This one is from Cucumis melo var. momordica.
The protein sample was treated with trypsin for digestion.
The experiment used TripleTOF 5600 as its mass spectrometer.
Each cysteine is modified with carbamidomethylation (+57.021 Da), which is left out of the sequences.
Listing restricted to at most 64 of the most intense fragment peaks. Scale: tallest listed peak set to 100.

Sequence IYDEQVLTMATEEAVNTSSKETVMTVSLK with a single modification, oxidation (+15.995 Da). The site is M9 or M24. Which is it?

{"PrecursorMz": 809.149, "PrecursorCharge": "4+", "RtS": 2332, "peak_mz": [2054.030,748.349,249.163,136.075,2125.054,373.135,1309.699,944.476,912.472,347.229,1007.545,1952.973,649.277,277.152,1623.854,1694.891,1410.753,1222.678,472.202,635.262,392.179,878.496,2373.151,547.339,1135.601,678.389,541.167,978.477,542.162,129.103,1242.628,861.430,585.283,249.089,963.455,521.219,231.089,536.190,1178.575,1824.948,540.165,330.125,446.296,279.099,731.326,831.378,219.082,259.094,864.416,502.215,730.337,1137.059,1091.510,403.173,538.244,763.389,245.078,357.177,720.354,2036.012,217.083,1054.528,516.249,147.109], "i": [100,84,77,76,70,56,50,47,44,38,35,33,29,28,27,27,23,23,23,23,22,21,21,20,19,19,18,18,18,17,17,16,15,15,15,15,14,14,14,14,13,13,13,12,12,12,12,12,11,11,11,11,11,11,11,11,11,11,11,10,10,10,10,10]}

The site is M9: IYDEQVLTM(ox)ATEEAVNTSSKETVMTVSLK. Evidence: y12 at 1309.699, y19 at 2054.030 and y20 at 2125.054. Fits M9. Does not fit M24.

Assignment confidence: confident
Labelled peaks:
  129.103 y1-H2O
  136.075 immonium Y
  217.083 DE-CO internal
  245.078 DE internal
  249.089 TM(ox) internal
  249.163 a2
  277.152 b2
  279.099 YD internal
  347.229 y3
  357.177 EQV internal
  373.135 DEQ internal
  392.179 b3
  446.296 y4
  472.202 DEQV internal
  521.219 b4
  547.339 y5
  649.277 b5
  678.389 y6
  720.354 a6
  730.337 b6-H2O
  731.326 b6-NH3
  748.349 b6
  861.430 b7
  878.496 y8
  912.472 y17++
  944.476 b8-H2O
  1007.545 y9
  1054.528 y20-NH3++
  1091.510 b9-H2O
  1178.575 y22-NH3++
  1222.678 y11
  1309.699 y12
  1410.753 y13
  1623.854 y15
  1694.891 y16
  1952.973 y18
  2036.012 y19-H2O
  2054.030 y19
  2125.054 y20
  2373.151 y22